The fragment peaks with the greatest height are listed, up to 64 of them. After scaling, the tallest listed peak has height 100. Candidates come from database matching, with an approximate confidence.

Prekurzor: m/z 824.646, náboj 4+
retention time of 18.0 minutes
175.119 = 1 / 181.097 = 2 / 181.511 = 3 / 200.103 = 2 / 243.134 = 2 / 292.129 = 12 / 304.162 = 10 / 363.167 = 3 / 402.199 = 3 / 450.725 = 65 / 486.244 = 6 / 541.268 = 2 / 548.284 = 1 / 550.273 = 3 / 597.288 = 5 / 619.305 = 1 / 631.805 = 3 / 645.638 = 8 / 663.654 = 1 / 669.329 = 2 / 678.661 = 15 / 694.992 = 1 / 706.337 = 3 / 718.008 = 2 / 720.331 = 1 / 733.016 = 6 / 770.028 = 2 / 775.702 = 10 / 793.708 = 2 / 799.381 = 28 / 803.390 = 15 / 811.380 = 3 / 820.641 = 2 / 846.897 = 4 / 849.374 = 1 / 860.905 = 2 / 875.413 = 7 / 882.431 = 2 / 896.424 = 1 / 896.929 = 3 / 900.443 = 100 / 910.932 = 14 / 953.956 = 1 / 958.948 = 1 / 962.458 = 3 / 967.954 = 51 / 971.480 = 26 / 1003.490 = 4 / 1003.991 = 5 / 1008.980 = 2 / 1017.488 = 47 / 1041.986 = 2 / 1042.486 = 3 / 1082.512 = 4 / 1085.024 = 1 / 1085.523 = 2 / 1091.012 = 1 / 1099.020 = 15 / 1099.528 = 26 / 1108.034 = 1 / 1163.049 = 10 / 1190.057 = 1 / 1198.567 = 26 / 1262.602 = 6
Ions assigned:
y(1) 175.119
y(2) 304.162
y(5) 619.305
y(6) 706.337
y(7) 803.390
y(7)++ 402.199
y(8) 900.443
y(8)++ 450.725
y(9) 971.480
y(9)++ 486.244
y(10)++ 550.273
y(11) 1262.602
y(11)++ 631.805
b(2) 243.134
b(5) 548.284
b(7) 720.331
b(8) 849.374
b(9) 962.458
b(15)++ 811.380
b(16)++ 846.897
b(17)++ 875.413
b(18)++ 910.932
b(19)++ 967.954
b(19)+++ 645.638
b(20)++ 1017.488
b(20)+++ 678.661
b(21)++ 1099.020
b(21)+++ 733.016
b(22)++ 1163.049
b(22)+++ 775.702
b(23)++ 1198.567
b(23)+++ 799.381
y(8)-H2O 882.431
y(10)-NH3 1082.512
b(19)-H2O++ 958.948
b(20)-NH3++ 1008.980
b(23)-NH3++ 1190.057
QA internal 200.103
YQ internal 292.129
YQA internal 363.167
PPSSLD internal 597.288
b(21)++ isotope 1099.528
Proposed peptide: LEAPHGDELPSRGFDAGANVYQAPPSSLDER
P(correct): 99%
Mods: none | Monoisotopic mass: 3294.5541 Da | Bonds covered: 19 of 30 | Observed mass: 3294.555 Da | Stretches of unproven order: L1-E2, A3-H5, G6-D7, P10-D15, S27-D29

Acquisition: Organism of origin: Chlamydomonas reinhardtii. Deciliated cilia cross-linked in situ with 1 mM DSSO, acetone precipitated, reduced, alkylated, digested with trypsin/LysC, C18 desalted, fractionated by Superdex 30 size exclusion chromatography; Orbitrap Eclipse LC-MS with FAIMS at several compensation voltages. Sample conditions: strain: CC-4422 (dhc1b-3, mt+); genotype: dhc1b-3 temperature-sensitive dynein-2 heavy chain mutant; material: cilia; treatment: 34 °C for 10 hours, in situ DSSO cross-linking; medium: Tris-acetate-phosphate (TAP); extract: DSSO cross-linked peptides, size exclusion chromatography fraction; fraction: SEC A4. Peptides were generated by digestion with trypsin. Tandem mass spectra were obtained on Orbitrap Eclipse.